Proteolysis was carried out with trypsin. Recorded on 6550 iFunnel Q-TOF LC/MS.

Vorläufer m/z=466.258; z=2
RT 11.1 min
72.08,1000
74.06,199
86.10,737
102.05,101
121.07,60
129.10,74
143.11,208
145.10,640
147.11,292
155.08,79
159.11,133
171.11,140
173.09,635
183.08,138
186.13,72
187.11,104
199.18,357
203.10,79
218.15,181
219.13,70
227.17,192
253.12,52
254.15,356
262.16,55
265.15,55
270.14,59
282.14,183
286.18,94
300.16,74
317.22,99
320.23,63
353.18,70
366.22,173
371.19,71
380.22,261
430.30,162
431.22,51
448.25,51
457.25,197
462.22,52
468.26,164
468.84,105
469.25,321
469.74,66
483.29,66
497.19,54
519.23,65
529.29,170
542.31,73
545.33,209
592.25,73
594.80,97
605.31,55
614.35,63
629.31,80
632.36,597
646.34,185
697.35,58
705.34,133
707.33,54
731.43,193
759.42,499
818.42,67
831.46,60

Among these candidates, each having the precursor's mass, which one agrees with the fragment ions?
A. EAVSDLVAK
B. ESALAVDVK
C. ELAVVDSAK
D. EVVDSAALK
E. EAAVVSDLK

A

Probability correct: 0.99
Peaks accounted for: immonium V (72.08), immonium L/I (86.10), a1 (102.05), y1-H2O (129.10), y1 (147.11), int VS-CO (159.11), int AV (171.11), a2 (173.09), b2-H2O (183.08), int VS (187.11), y2 (218.15), b3-H2O (282.14), b3 (300.16), y3 (317.22), y7++ (366.22), y4 (430.30), precursor-H2O++ (457.25), y5 (545.33), y6-H2O (614.35), y6 (632.36), y7 (731.43)